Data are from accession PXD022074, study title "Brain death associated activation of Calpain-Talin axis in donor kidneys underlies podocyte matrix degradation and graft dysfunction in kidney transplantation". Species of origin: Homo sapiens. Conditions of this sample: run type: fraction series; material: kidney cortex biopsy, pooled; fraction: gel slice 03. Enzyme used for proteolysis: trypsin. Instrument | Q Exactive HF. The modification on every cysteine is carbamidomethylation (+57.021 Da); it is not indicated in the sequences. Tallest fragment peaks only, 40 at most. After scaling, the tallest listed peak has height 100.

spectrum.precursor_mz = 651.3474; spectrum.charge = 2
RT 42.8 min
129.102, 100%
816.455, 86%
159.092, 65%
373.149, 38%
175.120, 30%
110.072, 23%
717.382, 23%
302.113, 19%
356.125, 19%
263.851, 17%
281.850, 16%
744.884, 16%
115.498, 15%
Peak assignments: 175.120: y1, 717.382: y6, 816.455: y7, 302.113: b2, 373.149: b3, 159.092: W immonium
Shortlist:
#1 WDAIVAEVKDR 99%
Chemical formula: C58H92N16O18
Monoisotopic mass: 1300.6776 Da
Error: +2.1 ppm
Intensity explained: 56%
Bonds covered: 5 of 10
Protein: Utrophin (UTRN, P46939)
Order not shown by the fragments: W1-D2, A6-D10